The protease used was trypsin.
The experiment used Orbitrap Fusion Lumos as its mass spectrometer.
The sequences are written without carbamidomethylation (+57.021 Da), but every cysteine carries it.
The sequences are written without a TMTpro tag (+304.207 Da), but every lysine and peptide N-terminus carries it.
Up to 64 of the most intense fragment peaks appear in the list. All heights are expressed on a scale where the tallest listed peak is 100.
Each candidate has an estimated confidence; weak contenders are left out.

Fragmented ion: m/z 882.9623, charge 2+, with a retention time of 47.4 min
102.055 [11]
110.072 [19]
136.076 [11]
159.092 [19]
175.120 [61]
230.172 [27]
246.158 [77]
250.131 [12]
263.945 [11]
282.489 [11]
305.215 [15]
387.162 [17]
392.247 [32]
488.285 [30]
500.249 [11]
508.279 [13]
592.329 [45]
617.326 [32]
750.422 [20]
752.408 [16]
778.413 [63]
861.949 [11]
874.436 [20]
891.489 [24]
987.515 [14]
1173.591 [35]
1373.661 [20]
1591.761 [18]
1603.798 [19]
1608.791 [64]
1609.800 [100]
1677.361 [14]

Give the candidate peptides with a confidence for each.
SAEWLQEELEAR - 99%

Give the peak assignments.
246.158 (y2) | 778.413 (b4) | 175.120 (y1) | 592.329 (b3) | 1173.591 (y9) | 392.247 (b1) | 617.326 (y5) | 488.285 (y4) | 891.489 (b5) | 1373.661 (y11) | 874.436 (y7) | 159.092 (imm. W) | 305.215 (cleaved tag) | 987.515 (y8) | 102.055 (imm. E)

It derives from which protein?
Dual specificity protein phosphatase 7 (Dusp7, Q91Z46), residues 59 to 70.

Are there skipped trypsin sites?
The peptide contains none.

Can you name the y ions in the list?
y1, y2, y4, y5, y7, y8, y9 and y11.

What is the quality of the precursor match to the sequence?
The deviation from the calculated m/z of 882.9580 is +4.9 ppm.